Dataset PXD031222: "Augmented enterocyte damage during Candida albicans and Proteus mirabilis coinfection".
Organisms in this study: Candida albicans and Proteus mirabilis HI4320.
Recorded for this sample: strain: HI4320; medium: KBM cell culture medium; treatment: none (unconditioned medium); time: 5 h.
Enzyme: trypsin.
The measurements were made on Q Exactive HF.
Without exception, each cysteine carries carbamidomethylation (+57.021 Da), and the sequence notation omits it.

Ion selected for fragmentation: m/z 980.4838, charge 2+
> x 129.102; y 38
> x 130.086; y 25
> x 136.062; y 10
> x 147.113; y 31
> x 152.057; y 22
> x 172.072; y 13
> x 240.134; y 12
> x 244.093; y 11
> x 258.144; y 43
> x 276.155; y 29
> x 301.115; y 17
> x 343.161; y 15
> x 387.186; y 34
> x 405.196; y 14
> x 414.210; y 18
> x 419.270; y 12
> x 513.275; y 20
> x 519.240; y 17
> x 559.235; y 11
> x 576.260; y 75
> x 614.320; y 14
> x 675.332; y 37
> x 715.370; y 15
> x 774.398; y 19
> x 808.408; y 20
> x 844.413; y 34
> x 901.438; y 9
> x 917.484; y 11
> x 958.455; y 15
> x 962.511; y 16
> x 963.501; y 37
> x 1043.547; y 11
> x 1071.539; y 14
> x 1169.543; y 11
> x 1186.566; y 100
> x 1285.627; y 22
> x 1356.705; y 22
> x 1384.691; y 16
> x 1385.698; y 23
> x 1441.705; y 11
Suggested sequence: RQEVTTEGGLDVVGNEEK [very high]
Modified residues: none
Elemental formula: C80H134N24O33
Matched intensity: 85%
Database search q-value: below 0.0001
Taxon: Proteus mirabilis
Measured neutral mass: 1958.953 Da
Explained peaks:
147.113: y1
276.155: y2
405.196: y3
519.240: y4
576.260: y5
675.332: y6
774.398: y7
414.210: b3
513.275: b4
614.320: b5
715.370: b6
844.413: b7
901.438: b8
958.455: b9
1071.539: b10
1186.566: b11
1285.627: b12
1384.691: b13
1441.705: b14
129.102: y1-H2O
130.086: y1-NH3
258.144: y2-H2O
387.186: y3-H2O
559.235: y5-NH3
1169.543: b11-NH3
1043.547: a10
1356.705: a13
172.072: int(GN)
244.093: int(NE)
301.115: int(GNE)
343.161: int(GGLD)
1385.698: b13 13C